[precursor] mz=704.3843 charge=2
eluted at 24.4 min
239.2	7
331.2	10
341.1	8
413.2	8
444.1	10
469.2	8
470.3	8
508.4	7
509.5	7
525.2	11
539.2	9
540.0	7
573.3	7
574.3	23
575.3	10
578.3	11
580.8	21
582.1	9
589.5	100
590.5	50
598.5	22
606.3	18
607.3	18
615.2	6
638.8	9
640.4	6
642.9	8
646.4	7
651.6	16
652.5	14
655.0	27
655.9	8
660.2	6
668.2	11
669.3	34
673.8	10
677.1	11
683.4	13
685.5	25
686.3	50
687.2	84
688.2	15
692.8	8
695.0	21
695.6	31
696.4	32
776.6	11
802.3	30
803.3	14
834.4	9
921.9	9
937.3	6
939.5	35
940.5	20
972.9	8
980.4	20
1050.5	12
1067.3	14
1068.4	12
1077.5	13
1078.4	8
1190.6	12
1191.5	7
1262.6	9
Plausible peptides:
* VIQQHVENEIAK (very high, 99%)
PTMs: none | Formula: C61H102N18O20 | Theoretical neutral mass: 1406.7518 Da | Mass error: +1.6 ppm | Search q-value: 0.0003
Fragment matches: y3+ at 331.2, b3+ at 341.1, b4+ at 469.2, y8++ at 470.3, b9++ at 539.2, y5+ at 574.3, y5+ isotope at 575.3, a5+ at 578.3, y10++ at 598.5, b5+ at 606.3, y11++ at 655.0, y6-NH3+ at 686.3, prec-H2O++ at 695.6, prec-NH3++ at 696.4, y7+ at 802.3, y7+ isotope at 803.3, b7+ at 834.4, y8+ at 939.5, y8+ isotope at 940.5, y9-NH3+ at 1050.5, b9+ at 1077.5, b9+ isotope at 1078.4, b10+ at 1190.6, b10+ isotope at 1191.5

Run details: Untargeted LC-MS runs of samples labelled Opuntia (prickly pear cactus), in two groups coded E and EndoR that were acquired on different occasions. Digest: trypsin. Fragmentation | CID. Fragment masses are of low resolution, good to about 0.5 m/z.